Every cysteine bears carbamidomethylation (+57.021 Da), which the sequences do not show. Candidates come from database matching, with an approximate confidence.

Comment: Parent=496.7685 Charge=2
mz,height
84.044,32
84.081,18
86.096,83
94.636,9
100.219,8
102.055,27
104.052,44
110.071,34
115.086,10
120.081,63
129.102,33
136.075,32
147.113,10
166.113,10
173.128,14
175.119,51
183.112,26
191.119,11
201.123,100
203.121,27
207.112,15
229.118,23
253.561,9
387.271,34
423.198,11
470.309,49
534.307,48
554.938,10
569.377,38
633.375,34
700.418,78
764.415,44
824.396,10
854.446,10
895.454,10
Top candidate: EVMVM(+15.99)LVR
Posterior probability: 99%
Other candidates: none in contention
PTMs: oxidation on M5
Theoretical neutral mass: 991.5195 Da
Precursor error: +3.0 ppm
Share of listed intensity explained: 64%
Bonds covered: 5 of 7
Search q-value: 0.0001
Species: Toxoplasma gondii
Observed mass: 991.522 Da
Residues the ladder does not order: E1-V2, L6-V7
Explained peaks: 84.044 -> imm. E-H2O; 86.096 -> imm. L/I; 102.055 -> a1; 104.052 -> imm. M; 175.119 -> y1; 201.123 -> a2; 229.118 -> b2; 387.271 -> y3; 470.309 -> y4-CH4SO; 534.307 -> y4; 569.377 -> y5-CH4SO; 633.375 -> y5; 700.418 -> y6-CH4SO; 764.415 -> y6

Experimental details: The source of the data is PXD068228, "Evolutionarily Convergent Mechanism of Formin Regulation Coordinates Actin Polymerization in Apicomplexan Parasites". The sample comes from Toxoplasma gondii ME49. The sample: strain: ME49; extract: in-gel tryptic digest. The protein sample was treated with trypsin for digestion. The mass spectrometer used for acquisition was Orbitrap Eclipse.